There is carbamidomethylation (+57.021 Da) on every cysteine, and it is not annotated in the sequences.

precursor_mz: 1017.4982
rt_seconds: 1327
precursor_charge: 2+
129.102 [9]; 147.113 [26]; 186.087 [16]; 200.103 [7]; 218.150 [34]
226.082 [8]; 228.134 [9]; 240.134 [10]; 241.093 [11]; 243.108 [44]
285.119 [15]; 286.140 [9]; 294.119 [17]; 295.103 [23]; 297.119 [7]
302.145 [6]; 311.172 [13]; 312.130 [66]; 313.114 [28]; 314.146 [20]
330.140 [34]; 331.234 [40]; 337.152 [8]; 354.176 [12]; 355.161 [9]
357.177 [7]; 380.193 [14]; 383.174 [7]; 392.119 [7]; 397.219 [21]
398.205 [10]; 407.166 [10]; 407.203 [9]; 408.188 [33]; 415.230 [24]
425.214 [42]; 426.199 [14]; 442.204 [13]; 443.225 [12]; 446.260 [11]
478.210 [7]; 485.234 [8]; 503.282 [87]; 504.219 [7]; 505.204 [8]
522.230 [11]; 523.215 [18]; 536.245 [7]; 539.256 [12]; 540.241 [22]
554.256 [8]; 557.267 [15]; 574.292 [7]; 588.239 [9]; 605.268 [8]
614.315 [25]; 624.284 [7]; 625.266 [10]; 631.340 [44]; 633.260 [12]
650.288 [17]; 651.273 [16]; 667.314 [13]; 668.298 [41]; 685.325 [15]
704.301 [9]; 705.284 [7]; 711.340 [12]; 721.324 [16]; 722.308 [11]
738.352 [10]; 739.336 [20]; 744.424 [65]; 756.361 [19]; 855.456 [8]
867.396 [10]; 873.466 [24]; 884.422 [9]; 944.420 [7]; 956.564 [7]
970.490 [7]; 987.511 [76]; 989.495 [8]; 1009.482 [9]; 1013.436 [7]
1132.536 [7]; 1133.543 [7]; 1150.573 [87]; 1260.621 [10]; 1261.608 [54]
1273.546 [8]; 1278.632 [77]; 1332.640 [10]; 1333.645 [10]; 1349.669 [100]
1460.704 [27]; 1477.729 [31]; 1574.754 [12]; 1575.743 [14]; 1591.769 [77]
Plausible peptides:
* ANGSINQAQYNELQGDLAK 0.99
Mods: none | Molecular formula: C85H136N26O32 | Error: +0.2 ppm | Explained intensity: 75% | Bond coverage: 17 of 18 | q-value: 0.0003 | Precursor neutral mass: 2032.982 Da | Residues whose order the peaks leave open: A1-N2
Peak annotations: 129.10 (y1-H2O), 147.11 (y1), 186.09 (b2), 200.10 (internal QA), 218.15 (y2), 226.08 (b3-NH3), 228.13 (internal IN), 243.11 (b3), 286.14 (internal GDL), 302.15 (a4), 312.13 (b4-H2O), 313.11 (b4-NH3), 314.15 (internal NQA), 330.14 (b4), 331.23 (y3), 357.18 (internal NEL), 415.23 (a5), 425.21 (b5-H2O), 426.20 (b5-NH3), 442.20 (internal NQAQ), 443.23 (b5), 446.26 (y4), 485.23 (internal NELQ), 503.28 (y5), 539.26 (b6-H2O), 540.24 (b6-NH3), 557.27 (b6), 614.32 (y6-NH3), 631.34 (y6), 667.31 (b7-H2O), 668.30 (b7-NH3), 685.33 (b7), 738.35 (b8-H2O), 739.34 (b8-NH3), 744.42 (y7), 756.36 (b8), 855.46 (y8-H2O), 867.40 (b9-NH3), 873.47 (y8), 884.42 (b9), 970.49 (y9-NH3), 987.51 (y9), 1133.54 (y10-NH3), 1150.57 (y10), 1260.62 (y11-H2O), 1261.61 (y11-NH3), 1273.55 (b12-NH3), 1278.63 (y11), 1332.64 (y12-NH3), 1333.65 (y12-NH3 isotope), 1349.67 (y12), 1460.70 (y13-NH3), 1477.73 (y13), 1574.75 (y14-NH3), 1591.77 (y14)

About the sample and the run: Proteins briefly run into SDS-PAGE, excised as a single band, trypsin-digested; peptides analysed by LC-MS/MS on an Orbitrap Astral. Sample details: material: biological traces on historical clothing; extract: SDS-PAGE single band, trypsin digest. Digestion: trypsin. Instrument = Orbitrap Astral.